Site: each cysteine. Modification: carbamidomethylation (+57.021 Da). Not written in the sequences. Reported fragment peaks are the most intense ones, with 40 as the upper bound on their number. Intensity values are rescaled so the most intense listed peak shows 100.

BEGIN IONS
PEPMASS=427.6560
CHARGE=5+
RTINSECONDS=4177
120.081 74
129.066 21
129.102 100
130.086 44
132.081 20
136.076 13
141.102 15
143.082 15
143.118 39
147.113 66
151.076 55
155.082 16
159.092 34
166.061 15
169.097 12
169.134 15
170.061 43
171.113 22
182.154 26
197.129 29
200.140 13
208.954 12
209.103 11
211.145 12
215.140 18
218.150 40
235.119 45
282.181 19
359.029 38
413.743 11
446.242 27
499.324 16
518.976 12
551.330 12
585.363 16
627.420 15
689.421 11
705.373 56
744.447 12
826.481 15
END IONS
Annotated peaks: y1-18 at 129.10, y1-17 at 130.09, a2 at 143.12, y1 at 147.11, b2 at 171.11, y2-18 at 200.14, y2 at 218.15, internal PAL at 282.18, y5 at 499.32, y14^3+ at 518.98, y15^3+ at 551.33, y6 at 627.42, y15^2+ at 826.48
Peptide matches:
1. IGAAAVPHAEILNHIKPALAK | highly likely
Mods: none
Chemical formula: C98H164N28O25
Monoisotopic mass: 2133.2422 Da
Bond coverage: 7 of 20
Order taken from the database: I1-G2, A3-V6, H8-I15, P17-L19

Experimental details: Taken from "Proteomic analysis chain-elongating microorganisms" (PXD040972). Conditions of this sample: organism: Clostridium kluyveri-dominated enrichment culture; material: cell pellet; medium: mineral medium. The digest was prepared with trypsin. Instrument and fragmentation method: Q Exactive, HCD.